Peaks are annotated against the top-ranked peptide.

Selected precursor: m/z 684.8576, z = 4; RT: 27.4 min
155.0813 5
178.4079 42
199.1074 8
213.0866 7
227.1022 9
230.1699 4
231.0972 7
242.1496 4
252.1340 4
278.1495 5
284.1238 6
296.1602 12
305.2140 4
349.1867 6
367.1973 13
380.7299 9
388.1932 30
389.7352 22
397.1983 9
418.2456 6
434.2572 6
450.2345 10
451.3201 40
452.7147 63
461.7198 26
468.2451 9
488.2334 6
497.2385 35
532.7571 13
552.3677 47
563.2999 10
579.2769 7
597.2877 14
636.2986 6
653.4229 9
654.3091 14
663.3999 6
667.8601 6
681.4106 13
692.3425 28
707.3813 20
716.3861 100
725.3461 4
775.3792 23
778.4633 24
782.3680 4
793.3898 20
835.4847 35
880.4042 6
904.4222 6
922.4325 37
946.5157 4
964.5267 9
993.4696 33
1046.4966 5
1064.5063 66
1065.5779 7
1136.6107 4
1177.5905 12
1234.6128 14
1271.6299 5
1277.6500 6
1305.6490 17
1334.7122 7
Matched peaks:
* 716.3861 = y11++
* 1064.5063 = b7
* 552.3677 = y2
* 451.3201 = y1
* 922.4325 = b5
* 835.4847 = y5
* 993.4696 = b6
* 692.3425 = b3
* 778.4633 = y4
* 775.3792 = b4-H2O
* 389.7352 = y4++
* 793.3898 = b4
* 707.3813 = y11-H2O++
* 1305.6490 = b10
* 1234.6128 = b9
* 597.2877 = int(PPTATE)
* 367.1973 = int(APPT)
* 681.4106 = y3
* 296.1602 = int(PPT)
* 1177.5905 = b8
* 563.2999 = b2
* 468.2451 = int(PPTAT)
* 964.5267 = y6
* 227.1022 = int(PE)
* 380.7299 = y4-H2O++
* 199.1074 = int(PT)
* 213.0866 = int(ET-H2O)
* 1065.5779 = y7
* 1334.7122 = y10
* 231.0972 = int(ET)
* 434.2572 = b1
* 904.4222 = b5-H2O
* 667.8601 = y10++
* 1277.6500 = a10
* 284.1238 = int(EGP)
* 663.3999 = y3-H2O
* 418.2456 = y5++
* 155.0813 = int(GP)
* 278.1495 = int(PPT-H2O)
* 1046.4966 = b7-H2O
* 1136.6107 = y8
* 242.1496 = int(AIG)
* 946.5157 = y6-H2O
* 305.2140 = cleaved tag
Best hit: (tmtpro)-EEETEAAIGAPPTATEGPETK(tmtpro) [secure]
Modified residues: a TMTpro tag on the N-terminus and a TMTpro tag on K21; Theoretical neutral mass: 2735.3998 Da; Precursor error: +0.5 ppm; Backbone bonds with an ion: 19 of 20; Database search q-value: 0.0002; From protein: Transcription intermediary factor 1-beta (TRIM28, Q13263); Species: Homo sapiens

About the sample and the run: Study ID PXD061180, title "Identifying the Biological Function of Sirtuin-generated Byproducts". Species of origin: Homo sapiens. Experimental condition: strain: HCT116; material: cell lysate; extract: soluble fraction after 48-58 °C heat gradient; multiplexed treatments: water control, O-acetyl-ADP-ribose, ADP-ribose, nicotinamide, NAD, AMP (1 mM each). The digestion used trypsin. Mass spectrometer: Orbitrap Fusion Lumos. Fragmentation method: HCD.